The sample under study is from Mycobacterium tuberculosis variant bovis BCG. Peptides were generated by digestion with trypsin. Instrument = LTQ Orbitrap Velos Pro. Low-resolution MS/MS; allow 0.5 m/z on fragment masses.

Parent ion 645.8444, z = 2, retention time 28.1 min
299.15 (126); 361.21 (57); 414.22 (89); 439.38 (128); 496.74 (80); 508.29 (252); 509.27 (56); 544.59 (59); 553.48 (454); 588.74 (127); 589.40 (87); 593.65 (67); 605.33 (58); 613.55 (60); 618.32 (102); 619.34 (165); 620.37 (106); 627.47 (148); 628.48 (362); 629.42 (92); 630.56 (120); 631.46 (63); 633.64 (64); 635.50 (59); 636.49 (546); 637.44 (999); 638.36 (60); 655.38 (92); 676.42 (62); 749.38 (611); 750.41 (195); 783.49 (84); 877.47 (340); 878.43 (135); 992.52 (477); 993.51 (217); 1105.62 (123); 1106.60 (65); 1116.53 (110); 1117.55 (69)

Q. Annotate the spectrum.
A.
ion	m/z
y(3)	361.21
y(4)	508.29
y(6)	749.38
y(7)	877.47
y(7)^2	439.38
y(8)	992.52
y(8)^2	496.74
y(9)	1105.62
y(9)^2	553.48
y(10)^2	588.74
b(3)	299.15
b(4)	414.22
b(6)	655.38
b(7)	783.49
b(10)	1116.53
y(5)-H2O	618.32
y(5)-NH3	619.34
y(4)+i	509.27
y(6)+i	750.41
y(7)+i	878.43
y(8)+i	993.51
y(9)+i	1106.60
b(10)+i	1117.55

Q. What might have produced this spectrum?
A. NALDKLQFADR, probability 99%

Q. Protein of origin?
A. UPF0353 protein Rv1481 (Rv1481, P9WFJ7), residues 163 to 173.